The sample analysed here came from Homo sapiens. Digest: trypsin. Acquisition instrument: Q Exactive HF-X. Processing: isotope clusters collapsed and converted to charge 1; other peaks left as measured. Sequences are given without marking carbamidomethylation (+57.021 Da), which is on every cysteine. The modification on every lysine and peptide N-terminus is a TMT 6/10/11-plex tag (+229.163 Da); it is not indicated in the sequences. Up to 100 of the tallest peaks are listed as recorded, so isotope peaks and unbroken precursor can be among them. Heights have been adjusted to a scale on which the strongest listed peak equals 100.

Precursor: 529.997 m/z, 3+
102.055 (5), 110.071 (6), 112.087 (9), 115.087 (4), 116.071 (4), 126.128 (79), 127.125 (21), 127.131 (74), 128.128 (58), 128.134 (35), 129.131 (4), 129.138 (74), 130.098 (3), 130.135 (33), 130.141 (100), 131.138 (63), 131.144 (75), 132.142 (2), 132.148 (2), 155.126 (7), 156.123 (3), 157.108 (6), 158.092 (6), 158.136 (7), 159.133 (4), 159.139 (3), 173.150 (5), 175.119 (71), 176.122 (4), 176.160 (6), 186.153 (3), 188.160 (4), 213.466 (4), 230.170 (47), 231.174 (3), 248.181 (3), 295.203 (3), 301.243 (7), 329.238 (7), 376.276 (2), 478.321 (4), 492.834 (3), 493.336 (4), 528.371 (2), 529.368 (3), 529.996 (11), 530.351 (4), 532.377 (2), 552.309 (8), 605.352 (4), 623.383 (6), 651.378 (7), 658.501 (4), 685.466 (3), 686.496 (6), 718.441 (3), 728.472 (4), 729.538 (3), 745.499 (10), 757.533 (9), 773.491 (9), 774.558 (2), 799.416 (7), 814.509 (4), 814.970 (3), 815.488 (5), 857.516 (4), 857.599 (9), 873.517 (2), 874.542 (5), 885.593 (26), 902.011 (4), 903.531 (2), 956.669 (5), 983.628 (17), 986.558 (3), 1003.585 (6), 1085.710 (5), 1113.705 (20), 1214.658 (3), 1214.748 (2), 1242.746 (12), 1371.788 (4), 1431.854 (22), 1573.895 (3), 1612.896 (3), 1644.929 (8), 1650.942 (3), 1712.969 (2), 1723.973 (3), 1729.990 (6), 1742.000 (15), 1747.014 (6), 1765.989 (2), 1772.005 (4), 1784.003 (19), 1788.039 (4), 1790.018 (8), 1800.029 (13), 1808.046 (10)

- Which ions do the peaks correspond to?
  immonium E (102.06) | immonium H (110.07) | immonium R-NH3 (112.09) | reporter (126.13) | reporter (127.13) | reporter (127.13) | reporter (128.13) | reporter (128.13) | reporter (129.13) | reporter (129.14) | reporter (130.14) | reporter (130.14) | reporter (131.14) | reporter (131.14) | reporter isotope (132.14) | reporter isotope (132.15) | y1-H2O (157.11) | y1-NH3 (158.09) | y1 (175.12) | y1 isotope (176.12) | whole tag (230.17) | whole tag isotope (231.17) | prec+++ (530.00) | y5 (605.35) | y6 (718.44) | a3 (745.50) | b3 (773.49) | y7 (815.49) | b5 (983.63)

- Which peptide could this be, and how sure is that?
  EGKPLPPHVR
Assignment confidence: 98%

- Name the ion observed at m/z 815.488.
  Assignment for m/z 815.488: y7, i.e. the last 7 residues (PLPPHVR), charge 1+.

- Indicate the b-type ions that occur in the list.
  b3 and b5.